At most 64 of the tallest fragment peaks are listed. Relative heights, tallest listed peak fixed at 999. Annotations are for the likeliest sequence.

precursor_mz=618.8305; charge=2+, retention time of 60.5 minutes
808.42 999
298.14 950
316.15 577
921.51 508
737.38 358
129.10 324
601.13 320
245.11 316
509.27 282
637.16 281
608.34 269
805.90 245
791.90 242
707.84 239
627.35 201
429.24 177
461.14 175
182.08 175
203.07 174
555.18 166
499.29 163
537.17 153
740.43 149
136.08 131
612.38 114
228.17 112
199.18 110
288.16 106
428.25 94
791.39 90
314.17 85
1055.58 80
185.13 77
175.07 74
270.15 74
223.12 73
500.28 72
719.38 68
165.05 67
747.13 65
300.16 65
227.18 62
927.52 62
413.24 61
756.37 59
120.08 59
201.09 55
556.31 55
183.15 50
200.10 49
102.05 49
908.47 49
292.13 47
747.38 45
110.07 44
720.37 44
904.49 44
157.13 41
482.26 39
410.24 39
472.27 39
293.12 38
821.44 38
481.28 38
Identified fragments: y_1 = 182.08, y_4 = 509.27, y_5 = 608.34, y_6 = 737.38, y_7 = 808.42, y_8 = 921.51, b_2 = 203.07, b_3 = 316.15, b_4 = 429.24, b_5 = 500.28, b_9 = 927.52, b_10 = 1055.58, y_2-H2O = 292.13, y_2-NH3 = 293.12, y_6-H2O = 719.38, y_7-NH3 = 791.39, b_3-H2O = 298.14, b_5-H2O = 482.26, a_2 = 175.07, a_3 = 288.16, int IA-CO = 157.13, int IA = 185.13, int II-CO = 199.18, int AQ = 200.10, int AE = 201.09, int II = 227.18, int VK = 228.17, int AEV = 300.16, int IAE = 314.17, int IAEV = 413.24, int AEVK = 428.25, Imm-E = 102.05, Imm-Y = 136.08
Best hit: DSIIAEVKAQY
Chance of being right: 0.99
Close rivals: nothing close
PTMs: none; Error: +5.4 ppm; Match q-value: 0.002

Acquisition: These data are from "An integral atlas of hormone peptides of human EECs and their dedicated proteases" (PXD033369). organism=Homo sapiens. Recorded for this sample: genotype: wild type. The peptides went into the measurement without being digested by a protease. The data come from Orbitrap Exploris 480.